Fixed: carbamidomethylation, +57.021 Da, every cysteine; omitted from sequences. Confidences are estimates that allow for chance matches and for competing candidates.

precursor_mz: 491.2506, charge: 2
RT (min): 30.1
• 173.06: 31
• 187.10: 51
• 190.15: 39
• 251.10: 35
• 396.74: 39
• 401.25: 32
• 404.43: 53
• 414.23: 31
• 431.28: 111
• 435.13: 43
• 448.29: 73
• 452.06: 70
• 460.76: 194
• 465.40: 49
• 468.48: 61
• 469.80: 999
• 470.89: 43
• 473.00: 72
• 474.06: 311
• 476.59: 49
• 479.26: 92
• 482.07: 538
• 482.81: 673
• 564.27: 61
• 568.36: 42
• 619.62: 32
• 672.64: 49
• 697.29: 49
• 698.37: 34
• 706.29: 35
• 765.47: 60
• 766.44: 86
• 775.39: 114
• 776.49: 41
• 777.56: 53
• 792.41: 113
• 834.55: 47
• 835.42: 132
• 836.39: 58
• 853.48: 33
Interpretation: (carb)-IQEHFHK
Assignment confidence: 60%
Next best: another sequence or form (40%)
Peak labels: 431.28 = y3, 568.36 = y4, 697.29 = y5, 835.42 = b6, 482.07 = precursor-H2O++, 836.39 = b6 isotope

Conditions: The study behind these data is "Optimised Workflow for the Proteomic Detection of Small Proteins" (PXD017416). organism=Bacillus subtilis subsp. subtilis str. 168. The sample: strain: 168 trp+; material: cells; extract: Lys-C digest; method: LTQ Orbitrap Elite, CID. Fragmentation was carried out by CID. Fragment m/z values are accurate only to about 0.5.